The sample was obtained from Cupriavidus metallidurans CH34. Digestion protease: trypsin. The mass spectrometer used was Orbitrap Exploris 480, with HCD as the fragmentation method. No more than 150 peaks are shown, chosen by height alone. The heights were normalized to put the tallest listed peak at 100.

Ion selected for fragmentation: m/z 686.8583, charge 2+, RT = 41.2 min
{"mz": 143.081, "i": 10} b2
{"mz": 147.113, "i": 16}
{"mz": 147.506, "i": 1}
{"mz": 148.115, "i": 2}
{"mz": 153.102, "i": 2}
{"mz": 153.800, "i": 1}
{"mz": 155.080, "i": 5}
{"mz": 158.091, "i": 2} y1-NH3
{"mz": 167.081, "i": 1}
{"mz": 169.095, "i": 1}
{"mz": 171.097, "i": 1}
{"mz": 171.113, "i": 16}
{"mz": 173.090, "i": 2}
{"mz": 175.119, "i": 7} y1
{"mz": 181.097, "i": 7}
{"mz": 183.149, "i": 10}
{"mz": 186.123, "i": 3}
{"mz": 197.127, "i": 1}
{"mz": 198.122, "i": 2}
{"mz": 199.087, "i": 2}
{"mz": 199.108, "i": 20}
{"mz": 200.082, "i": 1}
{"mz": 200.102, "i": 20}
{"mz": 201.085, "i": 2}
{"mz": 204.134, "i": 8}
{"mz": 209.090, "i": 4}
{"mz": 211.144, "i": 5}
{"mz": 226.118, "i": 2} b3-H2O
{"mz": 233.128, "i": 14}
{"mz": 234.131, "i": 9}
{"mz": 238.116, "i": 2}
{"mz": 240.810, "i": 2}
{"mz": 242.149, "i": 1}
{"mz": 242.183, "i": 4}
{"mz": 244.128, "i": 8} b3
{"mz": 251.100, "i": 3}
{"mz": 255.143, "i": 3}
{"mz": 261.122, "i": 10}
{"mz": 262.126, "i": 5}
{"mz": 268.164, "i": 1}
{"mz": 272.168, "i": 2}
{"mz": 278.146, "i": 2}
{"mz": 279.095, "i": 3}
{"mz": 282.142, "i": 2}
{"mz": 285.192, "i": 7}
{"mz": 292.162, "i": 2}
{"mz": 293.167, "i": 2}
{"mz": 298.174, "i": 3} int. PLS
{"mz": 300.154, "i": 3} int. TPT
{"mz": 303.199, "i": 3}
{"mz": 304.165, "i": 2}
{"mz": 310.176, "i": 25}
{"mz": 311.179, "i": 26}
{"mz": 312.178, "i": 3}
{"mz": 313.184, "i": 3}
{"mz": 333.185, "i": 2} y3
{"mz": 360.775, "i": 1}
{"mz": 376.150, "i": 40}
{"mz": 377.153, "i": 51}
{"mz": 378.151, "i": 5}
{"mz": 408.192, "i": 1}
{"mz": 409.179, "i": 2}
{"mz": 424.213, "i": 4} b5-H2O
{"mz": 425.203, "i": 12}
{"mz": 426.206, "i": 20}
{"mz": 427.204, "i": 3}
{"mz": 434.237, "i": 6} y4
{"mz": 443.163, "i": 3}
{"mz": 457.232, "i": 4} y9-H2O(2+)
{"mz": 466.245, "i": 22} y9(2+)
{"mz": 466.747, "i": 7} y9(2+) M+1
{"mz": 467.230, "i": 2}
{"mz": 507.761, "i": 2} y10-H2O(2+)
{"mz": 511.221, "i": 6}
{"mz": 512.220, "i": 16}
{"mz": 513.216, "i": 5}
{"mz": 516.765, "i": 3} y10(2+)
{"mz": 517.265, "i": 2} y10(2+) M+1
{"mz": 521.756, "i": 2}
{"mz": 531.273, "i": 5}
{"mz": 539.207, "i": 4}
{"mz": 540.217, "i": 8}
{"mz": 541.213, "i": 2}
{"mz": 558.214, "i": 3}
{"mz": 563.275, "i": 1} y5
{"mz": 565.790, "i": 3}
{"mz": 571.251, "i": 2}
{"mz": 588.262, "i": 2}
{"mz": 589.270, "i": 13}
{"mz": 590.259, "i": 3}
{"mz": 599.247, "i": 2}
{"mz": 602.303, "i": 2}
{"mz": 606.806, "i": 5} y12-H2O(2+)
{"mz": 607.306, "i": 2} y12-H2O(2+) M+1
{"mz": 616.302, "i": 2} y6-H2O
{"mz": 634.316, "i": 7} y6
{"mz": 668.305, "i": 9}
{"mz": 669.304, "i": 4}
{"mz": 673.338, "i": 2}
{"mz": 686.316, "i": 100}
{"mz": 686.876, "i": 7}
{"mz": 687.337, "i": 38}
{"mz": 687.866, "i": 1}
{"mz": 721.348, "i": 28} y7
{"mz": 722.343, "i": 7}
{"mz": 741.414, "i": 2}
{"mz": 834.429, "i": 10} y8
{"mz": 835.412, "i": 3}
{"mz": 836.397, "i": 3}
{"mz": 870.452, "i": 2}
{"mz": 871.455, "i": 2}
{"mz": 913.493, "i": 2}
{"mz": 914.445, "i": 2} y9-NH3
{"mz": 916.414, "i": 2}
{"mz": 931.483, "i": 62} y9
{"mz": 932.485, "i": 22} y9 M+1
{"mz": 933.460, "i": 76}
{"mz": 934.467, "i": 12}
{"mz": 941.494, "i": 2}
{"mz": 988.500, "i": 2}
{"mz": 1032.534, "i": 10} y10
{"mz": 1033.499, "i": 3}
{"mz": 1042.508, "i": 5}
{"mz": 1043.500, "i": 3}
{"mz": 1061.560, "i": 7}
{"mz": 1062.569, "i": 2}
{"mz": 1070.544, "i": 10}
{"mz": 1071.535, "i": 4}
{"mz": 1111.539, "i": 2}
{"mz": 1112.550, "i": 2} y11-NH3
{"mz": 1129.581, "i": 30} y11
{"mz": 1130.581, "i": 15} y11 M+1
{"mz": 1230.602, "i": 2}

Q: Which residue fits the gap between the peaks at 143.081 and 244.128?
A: The two peaks differ by 101.047; this matches threonine (T), residue mass 101.048.

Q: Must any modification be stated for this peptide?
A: No modification to report.

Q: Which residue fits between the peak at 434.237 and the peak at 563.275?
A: The gap equals 129.038 and corresponds to glutamate (E), which has a residue mass of 129.043.

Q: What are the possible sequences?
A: AATPTPLSAETGTR, very strong, 99%

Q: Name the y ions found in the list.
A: y1, y3, y4, y5, y6, y7, y8, y9, y10 and y11.

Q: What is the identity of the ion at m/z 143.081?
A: m/z 143.081 represents b2, namely the first 2 residues (AA), charge 1+.